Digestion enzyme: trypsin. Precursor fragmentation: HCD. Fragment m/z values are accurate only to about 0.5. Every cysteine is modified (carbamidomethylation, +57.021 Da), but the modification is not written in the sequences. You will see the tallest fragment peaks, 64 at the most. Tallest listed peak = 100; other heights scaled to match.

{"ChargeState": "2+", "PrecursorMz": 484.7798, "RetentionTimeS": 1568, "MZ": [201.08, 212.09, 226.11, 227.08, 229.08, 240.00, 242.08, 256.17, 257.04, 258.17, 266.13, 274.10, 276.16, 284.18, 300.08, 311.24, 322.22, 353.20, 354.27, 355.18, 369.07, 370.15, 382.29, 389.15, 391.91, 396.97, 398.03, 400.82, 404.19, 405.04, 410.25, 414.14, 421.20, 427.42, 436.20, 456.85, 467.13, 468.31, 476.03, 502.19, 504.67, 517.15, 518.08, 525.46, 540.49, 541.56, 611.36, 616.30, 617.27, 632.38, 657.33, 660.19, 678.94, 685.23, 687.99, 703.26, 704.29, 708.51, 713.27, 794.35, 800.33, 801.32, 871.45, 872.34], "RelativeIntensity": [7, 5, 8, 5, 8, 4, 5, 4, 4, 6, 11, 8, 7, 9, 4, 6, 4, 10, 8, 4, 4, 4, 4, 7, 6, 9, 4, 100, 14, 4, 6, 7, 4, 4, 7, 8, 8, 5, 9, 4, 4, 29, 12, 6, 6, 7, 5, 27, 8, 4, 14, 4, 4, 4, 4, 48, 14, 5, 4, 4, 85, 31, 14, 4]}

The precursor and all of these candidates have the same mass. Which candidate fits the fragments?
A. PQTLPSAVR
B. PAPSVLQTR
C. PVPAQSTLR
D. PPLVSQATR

B, sequence PAPSVLQTR.

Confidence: 0.99
Peaks accounted for: y2 276.16; y3 404.19; y4 517.15; y5 616.30; y6 703.26; y7 800.33; y7^2 400.82; y8 871.45; b3 266.13; b4 353.20; b8 794.35; y2-H2O 258.17; precursor-H2O^2 476.03; y3 iso1 405.04; y4 iso1 518.08; y5 iso1 617.27; y6 iso1 704.29; y7 iso1 801.32; y8 iso1 872.34